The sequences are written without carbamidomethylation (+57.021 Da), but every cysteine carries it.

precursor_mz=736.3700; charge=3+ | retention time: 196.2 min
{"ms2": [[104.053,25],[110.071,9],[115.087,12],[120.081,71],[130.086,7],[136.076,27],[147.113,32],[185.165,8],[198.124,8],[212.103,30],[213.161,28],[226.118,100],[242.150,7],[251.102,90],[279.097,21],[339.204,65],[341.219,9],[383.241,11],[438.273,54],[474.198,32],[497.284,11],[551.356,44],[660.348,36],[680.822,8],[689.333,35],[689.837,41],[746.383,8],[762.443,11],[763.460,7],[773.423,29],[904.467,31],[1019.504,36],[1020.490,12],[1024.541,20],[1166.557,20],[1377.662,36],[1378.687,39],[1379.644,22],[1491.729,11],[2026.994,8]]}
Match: DYPQLVLPNFDMLYNHVK via the M+1 peak
How sure: 45%
Also possible: DYPQ[Deamidated]LVLPNFDMLYNHVK (40%)
Observed mass: 2206.088 Da (M+1 peak)
Labelled peaks under the best match: 147.11 (y1+), 383.24 (y3+), 497.28 (y4+), 660.35 (y5+), 773.42 (y6+), 904.47 (y7+), 1019.50 (y8+), 1166.56 (y9+), 1377.66 (y11+), 689.33 (y11++), 279.10 (b2+), 130.09 (y1-NH3+), 680.82 (y11-NH3++), 251.10 (a2+), 185.17 (LV-CO internal), 198.12 (PQ-CO internal), 212.10 (PN internal), 213.16 (LV internal), 226.12 (PQ internal), 242.15 (QL internal), 339.20 (PQL internal), 341.22 (QLV internal), 438.27 (PQLV internal), 474.20 (PNFD internal), 551.36 (PQLVL internal), 104.05 (immonium M), 110.07 (immonium H), 120.08 (immonium F), 136.08 (immonium Y), 689.84 (y11++ M+1)

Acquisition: Species: Homo sapiens. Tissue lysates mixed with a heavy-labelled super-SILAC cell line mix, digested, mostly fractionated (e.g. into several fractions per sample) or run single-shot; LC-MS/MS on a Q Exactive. Cleaved with trypsin. MS2 fragmentation method: HCD.